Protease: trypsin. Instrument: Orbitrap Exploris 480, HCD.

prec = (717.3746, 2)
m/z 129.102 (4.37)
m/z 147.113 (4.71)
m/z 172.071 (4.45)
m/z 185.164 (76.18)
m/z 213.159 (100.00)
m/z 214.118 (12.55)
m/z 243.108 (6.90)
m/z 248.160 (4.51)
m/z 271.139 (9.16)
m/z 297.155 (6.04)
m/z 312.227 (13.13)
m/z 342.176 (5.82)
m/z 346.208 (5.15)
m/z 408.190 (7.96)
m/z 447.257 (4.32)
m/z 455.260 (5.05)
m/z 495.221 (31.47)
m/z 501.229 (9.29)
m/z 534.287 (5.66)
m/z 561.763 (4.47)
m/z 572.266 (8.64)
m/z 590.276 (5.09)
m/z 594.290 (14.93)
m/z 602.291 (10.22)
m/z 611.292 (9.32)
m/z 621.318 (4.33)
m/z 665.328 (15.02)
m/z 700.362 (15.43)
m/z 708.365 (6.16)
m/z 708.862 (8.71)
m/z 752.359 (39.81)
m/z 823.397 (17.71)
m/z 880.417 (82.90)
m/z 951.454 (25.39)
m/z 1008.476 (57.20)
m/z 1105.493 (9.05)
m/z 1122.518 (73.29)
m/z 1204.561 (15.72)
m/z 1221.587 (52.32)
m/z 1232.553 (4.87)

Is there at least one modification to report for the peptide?
Yes. To be listed: carbamidomethylation on C13.

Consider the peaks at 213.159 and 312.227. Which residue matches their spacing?
Delta = 99.068; match: valine (V) (residue mass 99.068).

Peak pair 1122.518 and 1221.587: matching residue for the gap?
The two peaks differ by 99.069; this matches valine (V), residue mass 99.068.

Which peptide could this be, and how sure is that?
IVVNGAGASAVSC(cam)TK (99%)

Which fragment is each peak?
[(129.102, "y1-H2O+"), (147.113, "y1+"), (172.071, "internal NG"), (185.164, "a2+"), (213.159, "b2+"), (214.118, "internal VN"), (243.108, "internal NGA"), (248.160, "y2+"), (271.139, "internal VNG"), (312.227, "b3+"), (342.176, "internal VNGA"), (408.190, "y3+"), (495.221, "y4+"), (561.763, "y12++"), (594.290, "y5+"), (602.291, "y13-H2O++"), (611.292, "y13++"), (665.328, "y6+"), (708.365, "prec-H2O++"), (708.862, "prec-NH3++"), (752.359, "y7+"), (823.397, "y8+"), (880.417, "y9+"), (951.454, "y10+"), (1008.476, "y11+"), (1105.493, "y12-NH3+"), (1122.518, "y12+"), (1204.561, "y13-NH3+"), (1221.587, "y13+")]

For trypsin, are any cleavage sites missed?
Count: 0.

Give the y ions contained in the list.
y1, y2, y3, y4, y5, y6, y7, y8, y9, y10, y11, y12 and y13.